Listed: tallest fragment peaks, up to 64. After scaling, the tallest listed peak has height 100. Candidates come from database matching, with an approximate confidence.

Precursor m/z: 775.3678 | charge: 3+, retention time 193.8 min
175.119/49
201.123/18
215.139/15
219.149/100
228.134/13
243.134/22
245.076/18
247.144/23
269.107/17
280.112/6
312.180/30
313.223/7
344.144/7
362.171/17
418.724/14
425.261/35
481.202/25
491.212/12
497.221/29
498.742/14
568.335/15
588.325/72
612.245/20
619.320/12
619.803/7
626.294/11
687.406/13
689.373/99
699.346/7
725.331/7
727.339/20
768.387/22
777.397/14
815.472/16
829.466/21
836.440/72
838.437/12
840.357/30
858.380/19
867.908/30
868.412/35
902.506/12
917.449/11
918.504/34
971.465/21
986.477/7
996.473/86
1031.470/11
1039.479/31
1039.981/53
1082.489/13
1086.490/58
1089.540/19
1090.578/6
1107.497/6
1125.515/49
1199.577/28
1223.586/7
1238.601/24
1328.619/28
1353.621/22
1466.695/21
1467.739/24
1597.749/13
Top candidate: FVDEVHMLDIEC[+57.0215]FTYLHR
Reliability: firm
Alternatives: nothing close
Elemental formula: C105H154N26O30S2
Backbone bonds with an ion: 16 of 17
Neutral mass: 2323.082 Da
Stretches of unproven order: F1-V2
Matched peaks:
175.119/49 y1+
201.123/18 ?
215.139/15 int IE-CO
219.149/100 a2+
228.134/13 ?
243.134/22 int IE
245.076/18 int DE
247.144/23 b2+
269.107/17 int HM
280.112/6 ?
312.180/30 y2+
313.223/7 ?
344.144/7 int VDE
362.171/17 b3+
418.724/14 y6++
425.261/35 y3+
481.202/25 int DEVH
491.212/12 b4+
497.221/29 int EVHM
498.742/14 y7++
568.335/15 ?
588.325/72 y4+
612.245/20 ?
619.320/12 ?
619.803/7 y9++
626.294/11 ?
687.406/13 ?
689.373/99 y5+
699.346/7 a6+
725.331/7 ?
727.339/20 b6+
768.387/22 ?
777.397/14 ?
815.472/16 ?
829.466/21 ?
836.440/72 y6+
838.437/12 ?
840.357/30 ?
858.380/19 b7+
867.908/30 y13++
868.412/35 y13++ iso1
902.506/12 ?
917.449/11 y14++
918.504/34 ?
971.465/21 b8+
986.477/7 ?
996.473/86 y7+
1031.470/11 ?
1039.479/31 y16++
1039.981/53 y16++ iso1
1082.489/13 ?
1086.490/58 b9+
1089.540/19 ?
1090.578/6 ?
1107.497/6 y8-H2O+
1125.515/49 y8+
1199.577/28 b10+
1223.586/7 ?
1238.601/24 y9+
1328.619/28 b11+
1353.621/22 y10+
1466.695/21 ?
1467.739/24 ?
1597.749/13 y12+

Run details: Species of origin: Homo sapiens. Experimental condition: material: peripheral blood mononuclear cell nuclear extract; treatment: none (nuclear proteome); extract: nuclear extract, FASP digest; method: label-free, SAX fractionation; fraction: SAX pH 3. Fragmentation = HCD.